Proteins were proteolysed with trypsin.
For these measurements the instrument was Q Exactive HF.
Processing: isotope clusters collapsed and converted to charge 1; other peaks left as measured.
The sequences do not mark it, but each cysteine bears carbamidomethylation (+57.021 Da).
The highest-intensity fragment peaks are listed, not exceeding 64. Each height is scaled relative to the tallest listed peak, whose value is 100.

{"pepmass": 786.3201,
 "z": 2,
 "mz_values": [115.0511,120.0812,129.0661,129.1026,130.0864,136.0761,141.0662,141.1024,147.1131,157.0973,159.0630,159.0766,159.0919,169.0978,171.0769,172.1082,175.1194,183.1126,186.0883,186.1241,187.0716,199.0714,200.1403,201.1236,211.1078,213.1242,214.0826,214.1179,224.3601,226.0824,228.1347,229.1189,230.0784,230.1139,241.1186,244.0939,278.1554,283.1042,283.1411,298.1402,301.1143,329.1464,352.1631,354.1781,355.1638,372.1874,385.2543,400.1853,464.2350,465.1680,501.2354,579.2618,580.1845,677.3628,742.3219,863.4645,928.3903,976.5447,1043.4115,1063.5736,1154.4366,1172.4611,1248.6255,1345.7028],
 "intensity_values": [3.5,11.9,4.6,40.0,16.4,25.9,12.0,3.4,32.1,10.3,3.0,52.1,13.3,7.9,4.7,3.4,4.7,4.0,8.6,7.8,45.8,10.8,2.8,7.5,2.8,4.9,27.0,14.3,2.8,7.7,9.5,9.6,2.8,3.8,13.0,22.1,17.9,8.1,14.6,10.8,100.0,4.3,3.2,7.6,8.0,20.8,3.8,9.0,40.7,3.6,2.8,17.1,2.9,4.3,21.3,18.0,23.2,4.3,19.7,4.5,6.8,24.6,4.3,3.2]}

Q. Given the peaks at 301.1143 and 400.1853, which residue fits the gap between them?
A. Measured gap 99.0710 versus residue mass 99.0684: a match to valine (V).

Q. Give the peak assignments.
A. 115.0511 -> int GG | 129.0661 -> int AG | 129.1026 -> y1-H2O | 130.0864 -> y1-NH3 | 136.0761 -> Imm-Y | 147.1131 -> y1 | 157.0973 -> int GV | 159.0766 -> a2 | 159.0919 -> Imm-W | 186.0883 -> int AGG | 187.0716 -> b2 | 201.1236 -> int VE-CO | 211.1078 -> int VE-H2O | 214.1179 -> int GGV | 226.0824 -> b3-H2O | 229.1189 -> int VE | 244.0939 -> b3 | 278.1554 -> y2 | 283.1042 -> b4-H2O | 301.1143 -> b4 | 372.1874 -> a5 | 400.1853 -> b5 | 464.2350 -> y3 | 579.2618 -> y4 | 742.3219 -> y5 | 928.3903 -> y7 | 1043.4115 -> y8 | 1154.4366 -> y9-H2O | 1172.4611 -> y9

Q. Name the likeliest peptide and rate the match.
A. DAGGVEDGEYDWMK, probability 99%

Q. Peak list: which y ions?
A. y1, y2, y3, y4, y5, y7, y8 and y9.

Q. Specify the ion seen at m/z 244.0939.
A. What appears at m/z 244.0939 is b3, namely the first 3 residues (DAG), charge 1+.